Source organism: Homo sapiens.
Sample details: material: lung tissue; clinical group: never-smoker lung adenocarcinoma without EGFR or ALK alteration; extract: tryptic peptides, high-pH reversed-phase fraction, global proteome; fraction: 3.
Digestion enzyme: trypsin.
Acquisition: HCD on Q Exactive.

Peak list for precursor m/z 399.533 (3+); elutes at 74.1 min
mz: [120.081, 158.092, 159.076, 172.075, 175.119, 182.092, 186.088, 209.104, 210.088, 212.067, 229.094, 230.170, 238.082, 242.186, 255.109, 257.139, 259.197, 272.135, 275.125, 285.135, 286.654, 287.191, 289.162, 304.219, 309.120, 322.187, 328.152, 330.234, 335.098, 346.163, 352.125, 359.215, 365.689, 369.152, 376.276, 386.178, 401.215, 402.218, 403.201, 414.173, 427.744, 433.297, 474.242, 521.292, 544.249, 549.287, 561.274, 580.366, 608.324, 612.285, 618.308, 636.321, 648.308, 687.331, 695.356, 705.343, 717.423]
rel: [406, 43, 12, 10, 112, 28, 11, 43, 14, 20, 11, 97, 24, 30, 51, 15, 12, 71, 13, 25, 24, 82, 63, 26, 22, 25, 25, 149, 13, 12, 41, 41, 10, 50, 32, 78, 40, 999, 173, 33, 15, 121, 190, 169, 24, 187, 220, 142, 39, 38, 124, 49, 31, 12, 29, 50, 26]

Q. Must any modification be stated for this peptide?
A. Reportable modification: yes; a TMT 6/10/11-plex tag on the N-terminus.

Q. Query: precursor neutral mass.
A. 1195.577 Da, from (m/z − 1.00728) × 3.

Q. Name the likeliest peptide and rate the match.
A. [TMT6plex]-GDFSSANNR
Est. probability: 0.99

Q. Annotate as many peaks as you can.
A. [(175.119, "y1 +R"), (289.162, "y2 +N"), (403.201, "y3 +N"), (474.242, "y4 +A"), (561.274, "y5 +S"), (648.308, "y6 +S"), (287.191, "b1 +[TMT6plex]-G"), (402.218, "b2 +D"), (549.287, "b3 +F"), (636.321, "b4 +S"), (158.092, "y1-NH3"), (272.135, "y2-NH3"), (386.178, "y3-NH3"), (544.249, "y5-NH3"), (618.308, "b4-H2O"), (705.343, "b5-H2O"), (259.197, "a1"), (521.292, "a3"), (608.324, "a4"), (159.076, "int(SA)"), (186.088, "int(AN)"), (229.094, "int(NN)"), (120.081, "immonium F"), (230.170, "intact tag")]